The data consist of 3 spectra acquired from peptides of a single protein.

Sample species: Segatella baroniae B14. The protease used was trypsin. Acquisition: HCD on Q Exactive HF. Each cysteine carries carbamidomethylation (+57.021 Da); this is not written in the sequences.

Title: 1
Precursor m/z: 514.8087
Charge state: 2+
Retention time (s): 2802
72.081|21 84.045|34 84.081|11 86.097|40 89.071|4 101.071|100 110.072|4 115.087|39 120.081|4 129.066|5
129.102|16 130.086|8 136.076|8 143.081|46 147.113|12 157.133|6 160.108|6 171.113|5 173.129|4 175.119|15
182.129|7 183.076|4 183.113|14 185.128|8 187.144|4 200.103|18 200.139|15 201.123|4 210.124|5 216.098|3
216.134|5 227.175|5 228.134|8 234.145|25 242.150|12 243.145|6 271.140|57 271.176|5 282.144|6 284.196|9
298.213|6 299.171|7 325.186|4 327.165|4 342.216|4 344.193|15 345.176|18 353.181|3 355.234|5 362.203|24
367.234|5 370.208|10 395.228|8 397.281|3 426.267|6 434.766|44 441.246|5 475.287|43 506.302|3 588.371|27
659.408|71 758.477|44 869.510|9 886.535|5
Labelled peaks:
mz,ion
147.113,y1 +K
234.145,y2 +S
362.203,y3 +Q
475.287,y4 +L
588.371,y5 +L
659.408,y6 +A
758.477,y7 +V
886.535,y8 +Q
143.081,b2 +AA
271.140,b3 +Q
370.208,b4 +V
441.246,b5 +A
129.102,y1-H2O
130.086,y1-NH3
216.134,y2-H2O
344.193,y3-H2O
345.176,y3-NH3
869.510,y8-NH3
434.766,y8-H2O(2+)
353.181,b4-NH3
115.087,a2
243.145,a3
342.216,a4
157.133,internal-AL-CO
171.113,internal-VA
185.128,internal-AL
200.103,internal-AQ
200.139,internal-QV-CO
216.098,internal-QS
227.175,internal-LL
228.134,internal-QV
242.150,internal-LQ
284.196,internal-VAL
298.213,internal-ALL
299.171,internal-AQV
355.234,internal-LLQ
397.281,internal-VALL
72.081,imm V
84.045,imm Q-NH3
84.081,imm K-NH3
86.097,imm L/I
101.071,imm Q
Assignment: AAQVALLQSK
Reliability: very high, 99%

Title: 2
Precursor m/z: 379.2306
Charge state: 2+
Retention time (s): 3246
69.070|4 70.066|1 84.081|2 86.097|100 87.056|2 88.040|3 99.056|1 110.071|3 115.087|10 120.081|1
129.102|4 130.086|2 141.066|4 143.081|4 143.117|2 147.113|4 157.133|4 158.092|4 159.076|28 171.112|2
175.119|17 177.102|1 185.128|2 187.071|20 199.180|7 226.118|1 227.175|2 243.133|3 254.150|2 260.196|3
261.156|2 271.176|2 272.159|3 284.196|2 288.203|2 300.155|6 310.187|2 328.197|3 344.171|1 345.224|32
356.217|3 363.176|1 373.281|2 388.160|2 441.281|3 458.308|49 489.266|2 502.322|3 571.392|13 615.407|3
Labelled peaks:
mz,ion
175.119,y1 +R
288.203,y2 +I
345.224,y3 +G
458.308,y4 +L
571.392,y5 +I
187.071,b2 +DA
300.155,b3 +I
158.092,y1-NH3
271.176,y2-NH3
328.197,y3-NH3
441.281,y4-NH3
88.040,a1
159.076,a2
272.159,a3
143.117,internal-LG-CO
157.133,internal-AI-CO
171.112,internal-LG
185.128,internal-AI
199.180,internal-IL-CO
227.175,internal-IL
284.196,internal-ILG
86.097,imm L/I
Assignment: DAILGIR
Reliability: very high, 99%

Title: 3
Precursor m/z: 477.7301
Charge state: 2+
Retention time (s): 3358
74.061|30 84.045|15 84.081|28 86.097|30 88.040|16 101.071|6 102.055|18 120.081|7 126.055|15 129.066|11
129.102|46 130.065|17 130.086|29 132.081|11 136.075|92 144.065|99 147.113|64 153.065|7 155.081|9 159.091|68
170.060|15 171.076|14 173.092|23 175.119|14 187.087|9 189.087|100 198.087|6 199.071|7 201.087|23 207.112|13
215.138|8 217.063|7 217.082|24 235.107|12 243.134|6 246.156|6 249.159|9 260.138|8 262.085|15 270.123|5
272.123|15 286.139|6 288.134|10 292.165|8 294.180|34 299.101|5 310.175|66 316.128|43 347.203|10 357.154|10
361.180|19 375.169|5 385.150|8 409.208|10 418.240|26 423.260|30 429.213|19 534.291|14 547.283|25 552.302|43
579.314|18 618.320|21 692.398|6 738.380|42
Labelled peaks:
mz,ion
147.113,y1 +K
310.175,y2 +Y
423.260,y3 +I
552.302,y4 +E
738.380,y5 +W
217.082,b2 +DT
129.102,y1-H2O
130.086,y1-NH3
292.165,y2-H2O
534.291,y4-H2O
361.180,y5-NH3(2+)
199.071,b2-H2O
385.150,b3-H2O
88.040,a1
189.087,a2
375.169,a3
215.138,internal-EI-CO
243.134,internal-EI
260.138,internal-TW-CO
270.123,internal-TW-H2O
288.134,internal-TW
316.128,internal-WE
429.213,internal-WEI
74.061,imm T
84.045,imm E-H2O
84.081,imm K-NH3
86.097,imm L/I
102.055,imm E
136.075,imm Y
159.091,imm W
Assignment: DTWEIYK
Reliability: very high, 99%

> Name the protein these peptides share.
Multidrug resistance protein, FusA/NodT family (PBR_1678, D8DVS0).

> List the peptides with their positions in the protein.
AAQVALLQSK (151-160), DTWEIYK (200-206), DAILGIR (210-216).

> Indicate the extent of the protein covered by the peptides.
Together they cover 24 out of 464 residues (5%).